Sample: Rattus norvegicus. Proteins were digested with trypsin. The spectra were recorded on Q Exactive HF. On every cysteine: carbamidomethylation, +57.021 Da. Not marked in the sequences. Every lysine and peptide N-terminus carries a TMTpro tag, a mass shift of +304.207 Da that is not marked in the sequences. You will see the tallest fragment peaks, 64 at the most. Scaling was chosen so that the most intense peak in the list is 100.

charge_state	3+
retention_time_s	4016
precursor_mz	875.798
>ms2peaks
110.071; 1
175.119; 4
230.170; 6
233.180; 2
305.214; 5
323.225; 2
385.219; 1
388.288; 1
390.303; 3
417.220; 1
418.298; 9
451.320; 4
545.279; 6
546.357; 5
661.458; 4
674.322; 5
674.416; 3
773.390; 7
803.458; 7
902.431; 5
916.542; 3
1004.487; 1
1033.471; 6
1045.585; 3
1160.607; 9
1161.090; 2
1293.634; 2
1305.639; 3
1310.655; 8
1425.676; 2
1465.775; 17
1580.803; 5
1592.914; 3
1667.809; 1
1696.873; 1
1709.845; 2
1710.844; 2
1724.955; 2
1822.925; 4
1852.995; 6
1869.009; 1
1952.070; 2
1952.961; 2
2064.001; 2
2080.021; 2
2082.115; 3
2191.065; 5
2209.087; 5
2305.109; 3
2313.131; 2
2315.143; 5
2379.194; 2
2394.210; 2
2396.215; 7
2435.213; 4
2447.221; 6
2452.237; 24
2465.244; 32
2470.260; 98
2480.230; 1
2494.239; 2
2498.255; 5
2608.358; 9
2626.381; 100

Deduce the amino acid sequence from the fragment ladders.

The neutral mass of the precursor (m/z 875.798, 3+) is 2624.372 Da.

y-ion series, C-terminus onward, starting at 19.018 (water plus a proton):
y1 175.119: +156.101 = R
y3 417.220: +242.101 = possibly N + Q
y4 545.279: +128.059 = Q
y5 674.322: +129.043 = E
y6 773.390: +99.068 = V
y7 902.431: +129.041 = E
y8 1033.471: +131.040 = M
y9 1465.775: +432.304 = K(+304.21)
y10 1580.803: +115.028 = D
y11 1709.845: +129.042 = E
y12 1822.925: +113.080 = L/I
y14 2080.021: +257.096 = possibly C(+57.02) + P, or E + Q
From: last y ion; to: whole peptide (MH+); difference: 545.36 = possibly L/I + Q, after taking off the terminal +304.21

Reading the b ions from the N-terminus, with a proton (1.007) as the start:
b1 418.298: +417.291 = L/I with the terminal +304.21
b2 546.357: +128.059 = Q
b3 674.416: +128.059 = Q
b4 803.458: +129.042 = E
b5 916.542: +113.084 = L/I
b6 1045.585: +129.043 = E
b7 1160.607: +115.022 = D
b8 1592.914: +432.307 = K(+304.21)
b10 1852.995: +260.081 = possibly E + M
b11 1952.070: +99.075 = V

These steps get as far as LQQELEDKMEVEQ<242.101>R, leaving the gaps open. Mass does not tell L from I, so L stands for either.

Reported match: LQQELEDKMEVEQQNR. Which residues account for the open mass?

Gap 242.101 -> QN (242.102)
Its calculated mass is 2624.373 Da, and the precursor gives 2624.372.

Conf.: 99%
Identified fragments: 175.119 y1, 305.214 cleaved tag, 390.303 a1, 417.220 y3, 418.298 b1, 545.279 y4, 546.357 b2, 674.322 y5, 674.416 b3, 773.390 y6, 803.458 b4, 902.431 y7, 916.542 b5, 1033.471 y8, 1045.585 b6, 1160.607 b7, 1465.775 y9, 1580.803 y10, 1592.914 b8, 1709.845 y11, 1710.844 y11 M+1, 1822.925 y12, 1852.995 b10, 1952.070 b11, 2080.021 y14, 2191.065 y15-NH3